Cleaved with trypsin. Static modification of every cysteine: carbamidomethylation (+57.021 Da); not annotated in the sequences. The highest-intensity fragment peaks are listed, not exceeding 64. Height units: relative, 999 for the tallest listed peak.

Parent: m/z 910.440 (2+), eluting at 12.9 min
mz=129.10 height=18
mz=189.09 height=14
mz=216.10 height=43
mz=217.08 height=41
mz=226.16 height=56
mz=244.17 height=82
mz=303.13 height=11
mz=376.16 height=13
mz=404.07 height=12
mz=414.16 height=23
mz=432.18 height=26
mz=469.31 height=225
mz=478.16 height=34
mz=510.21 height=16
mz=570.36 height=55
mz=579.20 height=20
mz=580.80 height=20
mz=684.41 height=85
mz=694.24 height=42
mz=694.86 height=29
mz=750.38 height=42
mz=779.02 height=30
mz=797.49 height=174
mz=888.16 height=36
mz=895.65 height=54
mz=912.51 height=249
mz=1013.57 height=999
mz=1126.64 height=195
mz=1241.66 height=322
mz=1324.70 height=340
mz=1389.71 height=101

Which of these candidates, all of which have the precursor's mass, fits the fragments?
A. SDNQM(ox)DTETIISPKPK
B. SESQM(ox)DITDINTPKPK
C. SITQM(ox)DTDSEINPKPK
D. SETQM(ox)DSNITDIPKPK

B

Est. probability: 0.99
Peak labels: 129.10 y1-H2O; 189.09 a2; 216.10 internal SQ; 217.08 b2; 226.16 y2-H2O; 244.17 y2; 376.16 internal M(ox)DI; 414.16 b4-H2O; 432.18 b4; 469.31 y4; 478.16 internal SQM(ox)D; 570.36 y5; 579.20 b5; 684.41 y6; 694.24 b6; 694.86 y12²⁺; 750.38 y13-NH3²⁺; 797.49 y7; 912.51 y8; 1013.57 y9; 1126.64 y10